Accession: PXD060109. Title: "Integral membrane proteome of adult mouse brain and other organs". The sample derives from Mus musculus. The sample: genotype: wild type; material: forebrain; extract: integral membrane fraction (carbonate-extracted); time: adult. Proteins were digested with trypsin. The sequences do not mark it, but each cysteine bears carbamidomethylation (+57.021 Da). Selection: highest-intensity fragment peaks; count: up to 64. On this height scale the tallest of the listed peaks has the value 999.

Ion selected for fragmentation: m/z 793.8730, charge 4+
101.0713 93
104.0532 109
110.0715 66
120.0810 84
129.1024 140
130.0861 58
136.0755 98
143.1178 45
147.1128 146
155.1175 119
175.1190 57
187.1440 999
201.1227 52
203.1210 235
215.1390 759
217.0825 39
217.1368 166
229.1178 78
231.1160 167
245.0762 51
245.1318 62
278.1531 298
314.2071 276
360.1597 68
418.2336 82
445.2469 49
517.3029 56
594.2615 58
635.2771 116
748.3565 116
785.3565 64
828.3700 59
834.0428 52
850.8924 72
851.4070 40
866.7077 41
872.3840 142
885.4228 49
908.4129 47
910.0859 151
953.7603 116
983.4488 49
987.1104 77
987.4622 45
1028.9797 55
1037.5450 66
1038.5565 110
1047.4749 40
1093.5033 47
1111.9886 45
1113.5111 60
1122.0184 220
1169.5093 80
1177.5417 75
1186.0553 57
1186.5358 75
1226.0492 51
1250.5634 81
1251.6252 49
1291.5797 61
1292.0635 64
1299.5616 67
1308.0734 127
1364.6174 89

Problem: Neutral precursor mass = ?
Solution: In daltons, 3171.463, from (m/z − 1.00728) × 4.

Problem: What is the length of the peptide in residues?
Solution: 27 residues.

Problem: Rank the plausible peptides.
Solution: TLVMLDEQGEQLDRVEEGMNHINQDMK (confidence 0.99)

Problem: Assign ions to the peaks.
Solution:
Imm-Q	101.07
Imm-M	104.05
Imm-H	110.07
y1-H2O	129.10
y1-NH3	130.09
y1	147.11
a2	187.14
int. LD-CO	201.12
int. VM-CO	203.12
b2	215.14
int. DE-CO	217.08
int. ML-CO	217.14
int. LD	229.12
int. VM	231.12
int. DE	245.08
int. ML	245.13
y2	278.15
b3	314.21
int. MLD	360.16
b4	445.25
y10²⁺	594.26
y5	635.28
y21³⁺	834.04
y14²⁺	850.89
y22³⁺	872.38
y7	885.42
y15²⁺	908.41
y23³⁺	910.09
y24³⁺	953.76
y17²⁺	1028.98
y18²⁺	1093.50
y19²⁺	1122.02
y10-H2O	1169.51
y21²⁺	1250.56
y22²⁺	1308.07
y23²⁺	1364.62

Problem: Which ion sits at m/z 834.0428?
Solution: The identity of the m/z 834.0428 peak is y21³⁺: the last 21 residues (EQGEQLDRVEEGMNHINQDMK), charge 3+.

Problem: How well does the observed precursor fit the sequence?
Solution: The theoretical value, m/z 793.8731, yields a relative error of -0.2 ppm.

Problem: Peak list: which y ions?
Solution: y1, y2, y5, y7, y10, y14, y15, y17, y18, y19, y21, y22, y23 and y24.